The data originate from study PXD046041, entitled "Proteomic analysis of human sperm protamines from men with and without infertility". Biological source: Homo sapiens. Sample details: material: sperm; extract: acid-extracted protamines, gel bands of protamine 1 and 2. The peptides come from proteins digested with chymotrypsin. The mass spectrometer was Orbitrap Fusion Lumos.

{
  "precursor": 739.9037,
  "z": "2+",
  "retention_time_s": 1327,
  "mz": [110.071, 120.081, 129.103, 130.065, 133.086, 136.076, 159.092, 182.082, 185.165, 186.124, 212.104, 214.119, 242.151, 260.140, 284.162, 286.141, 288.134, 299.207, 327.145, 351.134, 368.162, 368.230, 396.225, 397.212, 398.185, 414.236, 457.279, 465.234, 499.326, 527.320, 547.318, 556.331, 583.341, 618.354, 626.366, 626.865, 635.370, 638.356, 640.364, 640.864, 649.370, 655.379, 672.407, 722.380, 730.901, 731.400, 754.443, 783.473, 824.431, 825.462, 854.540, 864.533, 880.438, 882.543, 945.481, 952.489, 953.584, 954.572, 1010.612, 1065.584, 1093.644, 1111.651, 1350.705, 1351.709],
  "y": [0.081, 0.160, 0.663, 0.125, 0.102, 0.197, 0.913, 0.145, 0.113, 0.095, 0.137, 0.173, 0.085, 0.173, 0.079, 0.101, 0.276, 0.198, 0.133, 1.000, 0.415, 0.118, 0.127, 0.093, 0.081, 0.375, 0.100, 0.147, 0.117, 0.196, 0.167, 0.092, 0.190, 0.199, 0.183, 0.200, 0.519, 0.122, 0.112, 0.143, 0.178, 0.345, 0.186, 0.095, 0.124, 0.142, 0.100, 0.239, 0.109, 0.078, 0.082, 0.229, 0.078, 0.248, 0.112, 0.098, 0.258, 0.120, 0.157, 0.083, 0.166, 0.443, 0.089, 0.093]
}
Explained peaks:
182.082	y1 +Y
368.162	y2 +W
824.431	y7
952.489	y8 +Q
1065.584	y9 +I
1350.705	y12 +GLD
186.124	b2 +KG
299.207	b3 +L
414.236	b4 +D
527.320	b5 +I
655.379	b6 +Q
783.473	b7 +K
882.543	b8 +V
953.584	b9 +A
1010.612	b10 +G
1111.651	b11 +T
556.331	b11^2
649.370	b12^2 +W
396.225	b4-H2O
397.212	b4-NH3
638.356	b6-NH3
864.533	b8-H2O
1093.644	b11-H2O
547.318	b11-H2O^2
640.364	b12-H2O^2
499.326	a5
730.901	prec-H2O^2
731.400	prec-NH3^2
242.151	internal-IQ
260.140	internal-TW-CO
286.141	internal-GLD
288.134	internal-TW
136.076	imm. Y
159.092	imm. W
640.864	b12-H2O^2+i
1351.709	y12+i
Putative peptide: KGLDIQKVAGTWY [0.99]
Elemental formula: C69H107N17O19; Calculated mass: 1477.7929 Da; Mass error: -0.0 ppm; From protein: Beta-lactoglobulin (LGB, P02754); Taxon: Bos taurus; Observed mass: 1477.793 Da; Termini: one end was not made by the enzyme